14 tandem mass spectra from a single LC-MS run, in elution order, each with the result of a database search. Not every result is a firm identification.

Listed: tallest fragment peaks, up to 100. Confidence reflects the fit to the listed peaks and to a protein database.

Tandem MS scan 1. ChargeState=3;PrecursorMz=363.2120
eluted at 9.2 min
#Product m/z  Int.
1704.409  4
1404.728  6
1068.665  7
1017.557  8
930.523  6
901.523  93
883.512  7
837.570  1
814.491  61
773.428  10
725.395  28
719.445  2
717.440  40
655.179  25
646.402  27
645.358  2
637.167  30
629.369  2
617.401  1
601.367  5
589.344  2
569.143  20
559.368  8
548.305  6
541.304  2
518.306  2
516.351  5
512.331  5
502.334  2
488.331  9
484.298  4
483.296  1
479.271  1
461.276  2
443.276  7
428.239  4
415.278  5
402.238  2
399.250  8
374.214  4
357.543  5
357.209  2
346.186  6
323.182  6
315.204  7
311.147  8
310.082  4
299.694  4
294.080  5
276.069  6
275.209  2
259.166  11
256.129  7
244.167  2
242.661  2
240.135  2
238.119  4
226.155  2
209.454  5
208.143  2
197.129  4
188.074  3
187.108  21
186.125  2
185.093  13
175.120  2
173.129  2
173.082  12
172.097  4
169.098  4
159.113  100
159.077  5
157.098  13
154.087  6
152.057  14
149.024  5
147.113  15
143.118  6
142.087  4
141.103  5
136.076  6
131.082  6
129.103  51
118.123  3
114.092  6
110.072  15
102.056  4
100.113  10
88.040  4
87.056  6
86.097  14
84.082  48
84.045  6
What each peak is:
  147.11 y1
  488.33 y4
  559.37 y5
  646.40 y6
  717.44 y7
  814.49 y8
  901.52 y9
  187.11 b2
  129.10 y1-H2O
  629.37 y6-NH3
  883.51 y9-H2O
  169.10 b2-H2O
  256.13 b3-H2O
  159.11 a2
  357.21 prec-H2O^3
  131.08 internal AS-CO
  157.10 internal SP-CO
  159.08 internal AS
  185.09 internal SP
  186.13 internal GK
  84.08 immonium K-NH3
Matches:
- SVSPASAGKRK	98%
Monoisotopic mass: 1086.6146 Da
Source protein: Protein LYRIC (MTDH, Q86UE4)
Position in protein: 306-316
Organism: Homo sapiens

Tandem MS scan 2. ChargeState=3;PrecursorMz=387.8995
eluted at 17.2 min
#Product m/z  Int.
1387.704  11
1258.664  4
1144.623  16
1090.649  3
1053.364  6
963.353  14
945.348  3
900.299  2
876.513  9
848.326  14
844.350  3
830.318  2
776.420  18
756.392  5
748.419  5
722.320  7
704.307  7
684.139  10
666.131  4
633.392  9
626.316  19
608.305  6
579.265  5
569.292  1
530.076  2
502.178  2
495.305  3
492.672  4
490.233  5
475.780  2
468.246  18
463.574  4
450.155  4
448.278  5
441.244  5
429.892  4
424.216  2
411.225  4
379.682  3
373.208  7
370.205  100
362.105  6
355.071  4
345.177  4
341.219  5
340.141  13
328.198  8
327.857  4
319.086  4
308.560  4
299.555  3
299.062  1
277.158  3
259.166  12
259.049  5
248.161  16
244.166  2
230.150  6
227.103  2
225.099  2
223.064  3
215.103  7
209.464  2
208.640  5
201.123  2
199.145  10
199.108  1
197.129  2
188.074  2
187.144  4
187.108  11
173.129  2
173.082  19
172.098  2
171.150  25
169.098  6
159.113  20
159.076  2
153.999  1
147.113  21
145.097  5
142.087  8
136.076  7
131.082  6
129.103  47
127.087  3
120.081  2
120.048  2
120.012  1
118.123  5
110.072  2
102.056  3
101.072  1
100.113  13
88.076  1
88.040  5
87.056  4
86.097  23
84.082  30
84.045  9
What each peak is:
  147.11 y1
  248.16 y2
  448.28 y4
  633.39 y6
  748.42 y7
  876.51 y8
  495.31 y9^2
  1090.65 y10
  129.10 y1-H2O
  230.15 y2-H2O
  569.29 b6-NH3
  145.10 a2
  84.08 immonium K-NH3
  86.10 immonium L/I
  88.04 immonium D
Matches:
- ATIKDGKSLTK	90%
Monoisotopic mass: 1160.6765 Da
Source protein: Isocitrate dehydrogenase [NAD] subunit alpha, mitochondrial (IDH3A, P50213)
Position in protein: 333-343
Organism: Homo sapiens

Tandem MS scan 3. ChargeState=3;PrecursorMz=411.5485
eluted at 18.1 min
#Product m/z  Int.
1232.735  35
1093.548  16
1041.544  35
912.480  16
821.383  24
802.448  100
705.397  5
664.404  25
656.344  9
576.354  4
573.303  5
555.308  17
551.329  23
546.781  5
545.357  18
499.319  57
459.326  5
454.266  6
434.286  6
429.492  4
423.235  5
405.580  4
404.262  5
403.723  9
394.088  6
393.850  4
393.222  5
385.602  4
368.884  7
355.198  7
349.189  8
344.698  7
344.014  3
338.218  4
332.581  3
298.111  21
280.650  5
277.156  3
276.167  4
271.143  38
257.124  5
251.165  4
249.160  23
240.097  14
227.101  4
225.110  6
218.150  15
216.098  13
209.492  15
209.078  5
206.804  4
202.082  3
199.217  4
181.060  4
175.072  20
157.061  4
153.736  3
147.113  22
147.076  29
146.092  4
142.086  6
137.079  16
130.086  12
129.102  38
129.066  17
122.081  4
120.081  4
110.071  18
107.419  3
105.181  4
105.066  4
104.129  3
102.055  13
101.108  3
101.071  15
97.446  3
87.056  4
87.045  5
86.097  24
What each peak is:
  147.11 y1
  218.15 y2
  349.19 y3
  576.35 y5
  705.40 y6
  802.45 y7
  573.30 y10^2
  175.07 b2
  129.10 y1-H2O
  130.09 y1-NH3
  1041.54 y9-NH3
  157.06 b2-H2O
  147.08 a2
  355.20 internal PEK
  454.27 internal PEKV
  656.34 internal PEKVMA
  101.07 immonium Q
  101.11 immonium K
  102.06 immonium E
Matches:
- SSQQPEKVMAK	99%
Monoisotopic mass: 1231.6231 Da
Source protein: NGFI-A-binding protein 1 (NAB1, Q13506)
Position in protein: 363-373
Organism: Homo sapiens

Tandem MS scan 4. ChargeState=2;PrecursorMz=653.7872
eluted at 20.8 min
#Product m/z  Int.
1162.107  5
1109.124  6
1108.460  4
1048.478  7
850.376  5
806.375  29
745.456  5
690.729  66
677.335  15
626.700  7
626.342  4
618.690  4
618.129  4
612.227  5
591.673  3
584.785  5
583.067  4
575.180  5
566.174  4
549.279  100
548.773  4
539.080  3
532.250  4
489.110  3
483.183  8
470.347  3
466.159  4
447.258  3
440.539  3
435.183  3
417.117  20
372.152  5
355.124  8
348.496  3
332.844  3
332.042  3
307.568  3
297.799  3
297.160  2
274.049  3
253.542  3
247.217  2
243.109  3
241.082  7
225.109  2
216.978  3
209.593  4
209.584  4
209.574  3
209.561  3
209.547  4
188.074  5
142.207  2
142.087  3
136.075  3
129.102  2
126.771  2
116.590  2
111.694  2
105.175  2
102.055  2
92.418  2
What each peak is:
  549.28 y4
  677.34 y5
  806.38 y6
  1048.48 y8
  532.25 y4-NH3
  241.08 b2-H2O
  355.12 b3-H2O
  483.18 b4-H2O
  612.23 b5-H2O
  1108.46 b9-NH3
  102.06 a1
  243.11 internal NQ
  372.15 internal ENQ
  136.08 immonium Y
Matches:
- EENQEQPRNY	90%
Monoisotopic mass: 1305.5586 Da
Source protein: SPARC-like protein 1 (SPARCL1, Q14515)
Position in protein: 161-170
Organism: Homo sapiens

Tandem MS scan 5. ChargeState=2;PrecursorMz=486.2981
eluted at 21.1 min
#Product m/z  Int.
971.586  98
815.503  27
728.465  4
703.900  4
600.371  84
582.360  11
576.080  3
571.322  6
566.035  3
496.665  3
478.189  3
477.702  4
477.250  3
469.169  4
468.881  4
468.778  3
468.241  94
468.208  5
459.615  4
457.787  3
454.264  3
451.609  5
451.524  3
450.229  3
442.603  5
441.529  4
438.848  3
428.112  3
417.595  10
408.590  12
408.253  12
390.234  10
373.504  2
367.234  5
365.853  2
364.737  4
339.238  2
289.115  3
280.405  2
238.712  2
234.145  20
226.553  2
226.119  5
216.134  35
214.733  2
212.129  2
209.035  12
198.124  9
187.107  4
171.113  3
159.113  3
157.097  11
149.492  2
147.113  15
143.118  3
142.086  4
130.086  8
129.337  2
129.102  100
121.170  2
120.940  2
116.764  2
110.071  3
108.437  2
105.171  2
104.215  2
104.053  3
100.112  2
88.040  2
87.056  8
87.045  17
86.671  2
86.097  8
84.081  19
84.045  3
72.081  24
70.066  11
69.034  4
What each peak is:
  147.11 y1
  234.15 y2
  390.23 y4
  600.37 y6
  728.47 y7
  364.74 y7^2
  815.50 y8
  408.25 y8^2
  457.79 y9^2
  157.10 b2
  582.36 b6
  130.09 y1-NH3
  226.12 b3-H2O
  129.10 a2
  216.13 a3
  971.59 prec
  143.12 internal IG-CO
  159.11 internal VS-CO
  171.11 internal IG
  187.11 internal VS
  339.24 internal KPI
  367.23 internal PIGV
  454.26 internal PIGVS
  70.07 immonium P
  72.08 immonium V
  84.08 immonium K-NH3
  86.10 immonium L/I
Matches:
- GVSKPIGVSK	99%
Monoisotopic mass: 970.5811 Da
Source protein: Zinc finger protein 512B (ZNF512B, Q96KM6)
Position in protein: 187-196
Organism: Homo sapiens

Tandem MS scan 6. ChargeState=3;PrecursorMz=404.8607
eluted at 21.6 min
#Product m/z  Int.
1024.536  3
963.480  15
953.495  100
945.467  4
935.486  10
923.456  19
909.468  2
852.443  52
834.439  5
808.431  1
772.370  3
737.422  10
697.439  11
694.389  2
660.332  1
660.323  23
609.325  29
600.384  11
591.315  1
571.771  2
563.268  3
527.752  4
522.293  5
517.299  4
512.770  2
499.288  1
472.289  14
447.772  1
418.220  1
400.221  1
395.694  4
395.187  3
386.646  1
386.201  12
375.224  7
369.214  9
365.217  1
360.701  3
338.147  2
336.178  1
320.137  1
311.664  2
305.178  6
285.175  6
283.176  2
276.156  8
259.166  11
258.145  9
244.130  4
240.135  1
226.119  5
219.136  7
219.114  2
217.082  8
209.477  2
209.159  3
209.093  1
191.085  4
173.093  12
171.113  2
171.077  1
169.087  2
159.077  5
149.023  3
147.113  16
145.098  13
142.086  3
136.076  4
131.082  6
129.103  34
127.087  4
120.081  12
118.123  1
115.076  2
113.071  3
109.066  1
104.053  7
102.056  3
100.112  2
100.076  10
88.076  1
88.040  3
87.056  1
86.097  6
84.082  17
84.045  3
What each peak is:
  147.11 y1
  365.22 y3
  694.39 y6
  808.43 y7
  923.46 y8
  527.75 y9^2
  159.08 b2
  129.10 y1-H2O
  131.08 a2
  84.08 immonium K-NH3
  87.06 immonium N
  88.04 immonium D
  104.05 immonium M
  120.08 immonium F
Matches:
- ASMDNNSKFAK	90%
Monoisotopic mass: 1211.5605 Da
Source protein: Forkhead box protein O1 (FOXO1, Q12778)
Position in protein: 255-265
Organism: Homo sapiens

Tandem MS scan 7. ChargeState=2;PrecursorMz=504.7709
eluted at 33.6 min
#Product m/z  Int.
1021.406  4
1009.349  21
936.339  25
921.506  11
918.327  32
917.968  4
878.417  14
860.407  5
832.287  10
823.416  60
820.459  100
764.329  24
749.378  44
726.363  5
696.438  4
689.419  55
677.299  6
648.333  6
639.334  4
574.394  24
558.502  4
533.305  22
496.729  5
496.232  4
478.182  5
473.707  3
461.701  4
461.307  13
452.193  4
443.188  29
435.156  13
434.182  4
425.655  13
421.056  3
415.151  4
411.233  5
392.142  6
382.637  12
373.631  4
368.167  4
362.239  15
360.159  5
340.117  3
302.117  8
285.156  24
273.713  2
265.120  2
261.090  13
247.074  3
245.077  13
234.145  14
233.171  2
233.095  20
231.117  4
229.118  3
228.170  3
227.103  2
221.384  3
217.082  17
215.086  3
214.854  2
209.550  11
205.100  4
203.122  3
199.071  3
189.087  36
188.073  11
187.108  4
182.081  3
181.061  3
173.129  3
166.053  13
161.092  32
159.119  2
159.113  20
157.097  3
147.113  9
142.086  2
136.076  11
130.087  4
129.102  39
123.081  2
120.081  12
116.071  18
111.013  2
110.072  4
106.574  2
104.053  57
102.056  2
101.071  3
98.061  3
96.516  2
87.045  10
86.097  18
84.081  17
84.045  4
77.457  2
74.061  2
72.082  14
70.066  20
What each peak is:
  147.11 y1
  234.15 y2
  362.24 y3
  461.31 y4
  574.39 y5
  689.42 y6
  820.46 y7
  921.51 y8
  189.09 b2
  435.16 b4
  129.10 y1-H2O
  130.09 y1-NH3
  302.12 b3-H2O
  161.09 a2
  360.16 internal MDL
  72.08 immonium V
  74.06 immonium T
  84.08 immonium K-NH3
  86.10 immonium L/I
  104.05 immonium M
Matches:
- STMDLVKSK	90%
Monoisotopic mass: 1007.5321 Da
Source protein: ATP-dependent RNA helicase DDX50 (DDX50, Q9BQ39)
Position in protein: 518-526
Organism: Homo sapiens

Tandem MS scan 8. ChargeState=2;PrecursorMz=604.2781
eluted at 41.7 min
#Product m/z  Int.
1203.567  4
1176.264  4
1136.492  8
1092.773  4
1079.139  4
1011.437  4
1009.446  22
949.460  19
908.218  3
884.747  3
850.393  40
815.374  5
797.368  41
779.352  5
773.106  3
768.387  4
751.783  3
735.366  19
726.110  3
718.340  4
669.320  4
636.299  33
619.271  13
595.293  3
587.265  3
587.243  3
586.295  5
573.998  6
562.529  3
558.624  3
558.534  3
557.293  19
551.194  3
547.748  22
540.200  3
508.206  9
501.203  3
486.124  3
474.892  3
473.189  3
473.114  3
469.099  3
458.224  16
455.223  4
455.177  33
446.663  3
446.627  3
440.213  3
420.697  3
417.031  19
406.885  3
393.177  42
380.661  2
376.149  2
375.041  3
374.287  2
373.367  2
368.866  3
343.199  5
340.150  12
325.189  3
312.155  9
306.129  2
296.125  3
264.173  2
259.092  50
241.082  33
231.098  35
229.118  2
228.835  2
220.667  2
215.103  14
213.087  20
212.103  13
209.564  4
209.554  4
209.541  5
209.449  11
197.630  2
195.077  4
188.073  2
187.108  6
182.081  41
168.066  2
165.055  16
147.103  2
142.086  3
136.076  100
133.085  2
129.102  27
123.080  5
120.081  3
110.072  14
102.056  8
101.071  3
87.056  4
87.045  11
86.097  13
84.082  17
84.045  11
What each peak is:
  182.08 y1
  296.13 y2
  393.18 y3
  508.21 y4
  636.30 y5
  735.37 y6
  850.39 y7
  949.46 y8
  259.09 b2
  473.19 b4
  815.37 b7
  376.15 y3-NH3
  619.27 y5-NH3
  718.34 y6-NH3
  241.08 b2-H2O
  340.15 b3-H2O
  455.18 b4-H2O
  797.37 b7-H2O
  1009.45 b9-NH3
  102.06 a1
  231.10 a2
  187.11 internal VD-CO
  212.10 internal PN
  213.09 internal DP
  215.10 internal VD
  229.12 internal EV
  343.20 internal DVK
  455.22 internal KDPN
  458.22 internal DVKD
  84.05 immonium E-H2O
  84.08 immonium K-NH3
  87.06 immonium N
  136.08 immonium Y
Matches:
- EEVDVKDPNY	99%
Monoisotopic mass: 1206.5404 Da
Source protein: Programmed cell death protein 4 (PDCD4, Q53EL6)
Position in protein: 134-143
Organism: Homo sapiens

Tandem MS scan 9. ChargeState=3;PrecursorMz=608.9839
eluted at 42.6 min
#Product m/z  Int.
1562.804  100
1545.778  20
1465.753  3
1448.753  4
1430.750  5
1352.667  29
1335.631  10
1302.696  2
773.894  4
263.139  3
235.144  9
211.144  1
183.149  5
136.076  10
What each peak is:
  1352.67 y11
  1465.75 y12
  1562.80 y13
  263.14 b2
  1335.63 y11-NH3
  1448.75 y12-NH3
  1545.78 y13-NH3
  235.14 a2
  183.15 internal PL-CO
  211.14 internal PL
  136.08 immonium Y
Matches:
- YVPLPRHLSERSEQN	60%
- something else	40%

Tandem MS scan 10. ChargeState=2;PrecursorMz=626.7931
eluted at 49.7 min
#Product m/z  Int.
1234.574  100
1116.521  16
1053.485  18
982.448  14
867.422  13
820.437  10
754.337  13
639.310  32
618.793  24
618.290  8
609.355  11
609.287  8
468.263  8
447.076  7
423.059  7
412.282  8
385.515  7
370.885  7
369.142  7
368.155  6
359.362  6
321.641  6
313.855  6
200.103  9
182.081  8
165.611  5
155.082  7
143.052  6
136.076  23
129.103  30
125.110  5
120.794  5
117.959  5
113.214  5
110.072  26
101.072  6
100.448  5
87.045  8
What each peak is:
  639.31 y5
  754.34 y6
  867.42 y7
  982.45 y8
  1053.49 y9
  200.10 b2
  368.16 b4-H2O
  369.14 b4-NH3
  101.07 a1
Matches:
- QAADIDTRSEF	99%
Monoisotopic mass: 1251.5731 Da
Source protein: Actin-related protein 2 (ACTR2, P61160)
Position in protein: 287-297
Organism: Homo sapiens

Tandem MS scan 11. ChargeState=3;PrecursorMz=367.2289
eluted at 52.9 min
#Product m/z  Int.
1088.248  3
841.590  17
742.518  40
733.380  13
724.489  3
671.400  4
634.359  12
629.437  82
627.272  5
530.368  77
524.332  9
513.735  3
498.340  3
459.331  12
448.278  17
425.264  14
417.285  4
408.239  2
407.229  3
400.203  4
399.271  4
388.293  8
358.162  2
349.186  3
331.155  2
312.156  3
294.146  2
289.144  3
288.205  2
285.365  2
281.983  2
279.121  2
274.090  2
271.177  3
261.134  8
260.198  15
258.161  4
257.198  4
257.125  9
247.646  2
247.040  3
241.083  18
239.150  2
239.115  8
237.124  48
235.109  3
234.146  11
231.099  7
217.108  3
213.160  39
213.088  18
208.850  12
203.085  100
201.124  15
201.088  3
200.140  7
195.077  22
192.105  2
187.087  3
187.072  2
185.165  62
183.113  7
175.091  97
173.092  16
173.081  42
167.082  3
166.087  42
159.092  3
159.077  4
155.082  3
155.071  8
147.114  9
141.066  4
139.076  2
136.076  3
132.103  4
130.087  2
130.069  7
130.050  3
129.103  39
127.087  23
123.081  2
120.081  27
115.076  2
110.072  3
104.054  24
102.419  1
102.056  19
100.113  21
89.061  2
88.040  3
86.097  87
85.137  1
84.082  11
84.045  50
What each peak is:
  132.10 y1
  260.20 y2
  388.29 y3
  459.33 y4
  530.37 y5
  629.44 y6
  742.52 y7
  841.59 y8
  358.16 b3
  241.08 b2-H2O
  102.06 a1
  231.10 a2
  271.18 internal AAK
  399.27 internal AAKK
  84.05 immonium E-H2O
  84.08 immonium K-NH3
  86.10 immonium L/I
Matches:
- EEVLVAAKKI	99%
Monoisotopic mass: 1098.6649 Da
Source protein: Integrin alpha-1 (ITGA1, P56199)
Position in protein: 231-240
Organism: Homo sapiens

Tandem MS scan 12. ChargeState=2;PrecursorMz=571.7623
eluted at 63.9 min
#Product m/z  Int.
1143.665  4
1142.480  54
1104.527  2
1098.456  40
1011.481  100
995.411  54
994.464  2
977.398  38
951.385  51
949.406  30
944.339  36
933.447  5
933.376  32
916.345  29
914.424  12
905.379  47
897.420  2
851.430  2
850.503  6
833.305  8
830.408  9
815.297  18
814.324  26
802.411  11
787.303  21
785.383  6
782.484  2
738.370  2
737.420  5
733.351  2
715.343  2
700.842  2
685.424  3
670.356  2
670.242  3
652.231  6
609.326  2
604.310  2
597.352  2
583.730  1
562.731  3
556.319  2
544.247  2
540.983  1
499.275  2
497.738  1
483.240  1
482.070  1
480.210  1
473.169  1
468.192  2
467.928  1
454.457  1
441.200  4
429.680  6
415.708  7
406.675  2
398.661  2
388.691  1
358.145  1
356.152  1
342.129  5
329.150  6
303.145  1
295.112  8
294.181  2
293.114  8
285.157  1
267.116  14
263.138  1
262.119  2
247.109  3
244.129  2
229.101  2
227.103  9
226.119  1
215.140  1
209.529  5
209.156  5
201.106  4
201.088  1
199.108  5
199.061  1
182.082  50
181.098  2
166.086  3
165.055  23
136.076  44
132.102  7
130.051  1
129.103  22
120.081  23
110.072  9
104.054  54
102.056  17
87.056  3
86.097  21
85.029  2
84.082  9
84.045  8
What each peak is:
  182.08 y1
  329.15 y2
  670.36 y5
  785.38 y6
  914.42 y7
  1011.48 y8
  229.10 b2
  358.15 b3
  473.17 b4
  994.46 y8-NH3
  497.74 y8-NH3^2
  201.11 a2
  342.13 internal PED
  441.20 internal PEDV
  84.05 immonium E-H2O
  84.08 immonium K-NH3
  87.06 immonium N
  102.06 immonium E
  104.05 immonium M
  120.08 immonium F
  136.08 immonium Y
Matches:
- MPEDVKNFY	99%
Monoisotopic mass: 1141.5114 Da
Source protein: Tubulin polyglutamylase complex subunit 2 (TPGS2, Q68CL5)
Position in protein: 61-69
Organism: Homo sapiens

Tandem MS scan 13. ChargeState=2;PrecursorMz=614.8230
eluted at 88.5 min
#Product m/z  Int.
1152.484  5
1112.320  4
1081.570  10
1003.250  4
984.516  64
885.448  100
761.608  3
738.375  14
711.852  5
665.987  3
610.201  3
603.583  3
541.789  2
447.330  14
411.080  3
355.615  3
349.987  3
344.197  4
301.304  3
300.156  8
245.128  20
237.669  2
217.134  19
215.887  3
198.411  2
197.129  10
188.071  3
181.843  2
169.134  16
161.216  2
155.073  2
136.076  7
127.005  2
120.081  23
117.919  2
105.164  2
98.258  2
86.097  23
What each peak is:
  738.38 y6
  885.45 y7
  984.52 y8
  1081.57 y9
  245.13 b2
  344.20 b3
  217.13 a2
  169.13 internal PV-CO
  197.13 internal PV
  120.08 immonium F
  136.08 immonium Y
Matches:
- FPVFSDRVVY	90%
Monoisotopic mass: 1227.6288 Da
Source protein: Schlafen family member 5 (SLFN5, Q08AF3)
Position in protein: 378-387
Organism: Homo sapiens

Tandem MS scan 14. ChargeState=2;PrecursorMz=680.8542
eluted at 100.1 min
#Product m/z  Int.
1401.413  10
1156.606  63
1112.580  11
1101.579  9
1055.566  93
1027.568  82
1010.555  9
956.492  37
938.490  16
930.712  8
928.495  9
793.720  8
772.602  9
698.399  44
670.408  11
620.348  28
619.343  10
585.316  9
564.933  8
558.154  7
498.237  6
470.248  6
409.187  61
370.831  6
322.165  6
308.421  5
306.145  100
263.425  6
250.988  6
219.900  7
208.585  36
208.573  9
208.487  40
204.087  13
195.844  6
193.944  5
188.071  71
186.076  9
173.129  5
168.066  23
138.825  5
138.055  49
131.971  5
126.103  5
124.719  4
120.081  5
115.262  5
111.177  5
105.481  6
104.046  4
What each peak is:
  306.15 y2
  585.32 b4
  698.40 b5
  956.49 b8
  1055.57 b9
  1156.61 b10
  938.49 b8-H2O
  670.41 a5
  928.50 a8
  1027.57 a9
Matches:
- REWLIGNSVTW	99%
Monoisotopic mass: 1359.6935 Da
Source protein: Hematopoietic prostaglandin D synthase (HPGDS, O60760)
Position in protein: 138-148
Organism: Homo sapiens

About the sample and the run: This sample is of Homo sapiens origin. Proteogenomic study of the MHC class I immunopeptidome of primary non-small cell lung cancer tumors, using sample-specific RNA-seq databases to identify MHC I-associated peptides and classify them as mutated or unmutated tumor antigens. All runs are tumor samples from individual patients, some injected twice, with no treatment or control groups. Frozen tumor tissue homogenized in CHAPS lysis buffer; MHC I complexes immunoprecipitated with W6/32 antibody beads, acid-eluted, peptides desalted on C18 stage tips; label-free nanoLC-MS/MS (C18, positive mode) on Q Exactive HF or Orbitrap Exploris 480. Conditions of this sample: material: lung tumor tissue; clinical group: non-small cell lung carcinoma; extract: MHC class I immunoprecipitation (W6/32), eluted peptides. A protease was not used on the sample before the peptides were measured.